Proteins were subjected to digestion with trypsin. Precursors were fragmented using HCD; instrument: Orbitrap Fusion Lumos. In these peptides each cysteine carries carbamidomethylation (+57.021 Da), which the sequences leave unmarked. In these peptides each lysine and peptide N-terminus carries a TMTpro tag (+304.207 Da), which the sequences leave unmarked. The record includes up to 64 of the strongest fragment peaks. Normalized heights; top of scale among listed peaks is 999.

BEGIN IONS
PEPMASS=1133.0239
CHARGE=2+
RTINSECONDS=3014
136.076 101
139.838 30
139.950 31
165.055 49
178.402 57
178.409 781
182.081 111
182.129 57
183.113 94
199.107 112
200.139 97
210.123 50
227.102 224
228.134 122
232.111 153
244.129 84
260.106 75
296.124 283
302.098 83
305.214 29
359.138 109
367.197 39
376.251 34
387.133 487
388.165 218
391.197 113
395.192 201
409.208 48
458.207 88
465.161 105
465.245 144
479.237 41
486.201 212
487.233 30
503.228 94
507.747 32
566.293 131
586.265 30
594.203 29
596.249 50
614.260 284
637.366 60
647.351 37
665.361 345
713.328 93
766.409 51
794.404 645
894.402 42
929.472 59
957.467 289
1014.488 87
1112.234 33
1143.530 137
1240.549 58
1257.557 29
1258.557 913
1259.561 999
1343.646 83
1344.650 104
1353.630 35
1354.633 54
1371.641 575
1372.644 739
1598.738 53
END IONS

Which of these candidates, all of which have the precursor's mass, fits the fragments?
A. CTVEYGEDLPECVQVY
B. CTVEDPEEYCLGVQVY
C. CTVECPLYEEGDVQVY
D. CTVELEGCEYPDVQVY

A - CTVEYGEDLPECVQVY.

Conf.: confident
Fragment assignments: 136.08 = Y immonium | 182.08 = y1 | 302.10 = int(GED) | 305.21 = tag ion | 387.13 = int(PEC) | 388.17 = int(CVQ) | 391.20 = y3-H2O | 409.21 = y3 | 465.16 = int(YGED) | 465.25 = b1 | 486.20 = int(PECV) | 487.23 = int(CVQV) | 566.29 = b2 | 614.26 = int(PECVQ) | 637.37 = a3 | 647.35 = b3-H2O | 665.36 = b3 | 713.33 = int(PECVQV) | 766.41 = a4 | 794.40 = b4 | 894.40 = y7 | 929.47 = a5 | 957.47 = b5 | 1014.49 = b6 | 1143.53 = b7 | 1240.55 = b8-H2O | 1258.56 = b8 | 1259.56 = b8 13C | 1343.65 = a9 | 1344.65 = a9 13C | 1353.63 = b9-H2O | 1354.63 = b9-H2O 13C | 1371.64 = b9 | 1372.64 = b9 13C